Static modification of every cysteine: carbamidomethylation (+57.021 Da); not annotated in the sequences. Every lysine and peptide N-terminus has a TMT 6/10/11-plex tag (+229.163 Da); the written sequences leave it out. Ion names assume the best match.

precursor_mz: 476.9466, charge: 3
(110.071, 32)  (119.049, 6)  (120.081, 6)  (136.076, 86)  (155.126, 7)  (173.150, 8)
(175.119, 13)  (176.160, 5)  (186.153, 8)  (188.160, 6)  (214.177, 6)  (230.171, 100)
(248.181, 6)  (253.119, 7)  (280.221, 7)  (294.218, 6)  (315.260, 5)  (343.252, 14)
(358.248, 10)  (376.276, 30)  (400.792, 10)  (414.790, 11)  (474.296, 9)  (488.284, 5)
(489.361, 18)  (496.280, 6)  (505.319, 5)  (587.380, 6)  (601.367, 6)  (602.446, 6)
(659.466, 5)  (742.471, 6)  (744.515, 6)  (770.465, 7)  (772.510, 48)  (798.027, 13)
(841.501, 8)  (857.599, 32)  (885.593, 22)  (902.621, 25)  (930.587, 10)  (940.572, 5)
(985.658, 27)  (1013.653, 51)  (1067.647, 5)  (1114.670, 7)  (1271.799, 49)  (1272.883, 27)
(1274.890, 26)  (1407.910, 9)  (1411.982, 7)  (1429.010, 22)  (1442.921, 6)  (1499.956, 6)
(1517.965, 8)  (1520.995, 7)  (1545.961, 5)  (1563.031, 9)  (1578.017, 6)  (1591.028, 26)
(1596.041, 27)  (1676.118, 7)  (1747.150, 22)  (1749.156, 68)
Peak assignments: y(2) = 253.119, b(1)++ = 294.218, b(3) = 772.510, b(4) = 885.593, b(5) = 1013.653, a(3) = 744.515, a(4) = 857.599, a(5) = 985.658, Imm-Y = 136.076, tag ion = 230.171
Plausible peptides: {"KANLQYYA": "95%"}
Modified residues: only the fixed ones
Molecular formula: C61[13C]8H107N13[15N]2O17
Bond coverage: 5 of 7
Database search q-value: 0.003
Protein's organism: Homo sapiens
Neutral mass: 1427.818 Da

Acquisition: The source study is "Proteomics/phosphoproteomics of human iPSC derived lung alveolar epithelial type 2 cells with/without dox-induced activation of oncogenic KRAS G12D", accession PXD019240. The analysed material came from Homo sapiens. Recorded for this sample: strain: iPSC line with NKX2-1 GFP and SFTPC tdTomato reporters; material: iPSC-derived alveolar epithelial type 2 cells; genotype: doxycycline-inducible KRAS G12D in AAVS1; extract: whole proteome; tmt mix: doxycycline vs vehicle. Digestion enzyme: trypsin. These spectra were measured on Q Exactive HF-X. Processing: isotope clusters collapsed and converted to charge 1; other peaks left as measured.